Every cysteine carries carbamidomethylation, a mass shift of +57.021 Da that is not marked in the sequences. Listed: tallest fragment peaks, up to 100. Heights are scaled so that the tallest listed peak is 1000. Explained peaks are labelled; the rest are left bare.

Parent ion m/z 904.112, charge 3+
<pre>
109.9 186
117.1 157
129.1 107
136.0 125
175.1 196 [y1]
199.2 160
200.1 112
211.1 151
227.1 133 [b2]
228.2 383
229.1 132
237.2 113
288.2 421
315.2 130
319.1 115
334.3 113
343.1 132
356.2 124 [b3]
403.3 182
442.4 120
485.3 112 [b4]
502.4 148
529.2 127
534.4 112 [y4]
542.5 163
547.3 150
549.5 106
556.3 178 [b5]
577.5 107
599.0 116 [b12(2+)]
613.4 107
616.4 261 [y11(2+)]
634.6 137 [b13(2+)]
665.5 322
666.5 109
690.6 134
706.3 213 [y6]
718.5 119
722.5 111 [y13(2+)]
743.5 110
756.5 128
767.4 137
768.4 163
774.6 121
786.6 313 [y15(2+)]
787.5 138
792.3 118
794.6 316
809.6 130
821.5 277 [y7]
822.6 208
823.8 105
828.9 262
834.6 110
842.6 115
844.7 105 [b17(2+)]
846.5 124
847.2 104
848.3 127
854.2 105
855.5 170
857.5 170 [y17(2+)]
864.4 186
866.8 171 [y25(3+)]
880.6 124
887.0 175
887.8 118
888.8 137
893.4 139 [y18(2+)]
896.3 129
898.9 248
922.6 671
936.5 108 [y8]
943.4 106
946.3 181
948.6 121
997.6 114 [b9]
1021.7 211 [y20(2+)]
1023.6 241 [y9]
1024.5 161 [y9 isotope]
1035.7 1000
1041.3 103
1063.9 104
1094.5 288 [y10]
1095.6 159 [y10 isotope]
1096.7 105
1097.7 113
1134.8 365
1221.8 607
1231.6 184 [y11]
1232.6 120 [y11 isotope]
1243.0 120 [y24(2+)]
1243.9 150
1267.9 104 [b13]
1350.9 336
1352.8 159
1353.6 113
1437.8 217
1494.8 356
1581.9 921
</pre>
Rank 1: LIEEALKEAAAGAIVHASDN(+0.98)GDEETR (prob. 0.98)
Calculated mass: 2709.3093 Da | Intensity explained: 25% | Cleavages seen: 19 of 25 | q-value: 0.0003 | Observed mass: 2709.314 Da | Order not fixed by the main ion series: K7-E8, I14-V15, G21-D22, E23-T25

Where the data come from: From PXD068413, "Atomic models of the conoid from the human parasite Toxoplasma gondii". Sample species: Toxoplasma gondii. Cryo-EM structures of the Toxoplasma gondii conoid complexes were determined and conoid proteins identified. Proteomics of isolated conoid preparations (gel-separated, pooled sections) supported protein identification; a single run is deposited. The digest was prepared with trypsin. Mass spectrometer: Orbitrap Eclipse. Fragment tolerance: 0.5 m/z.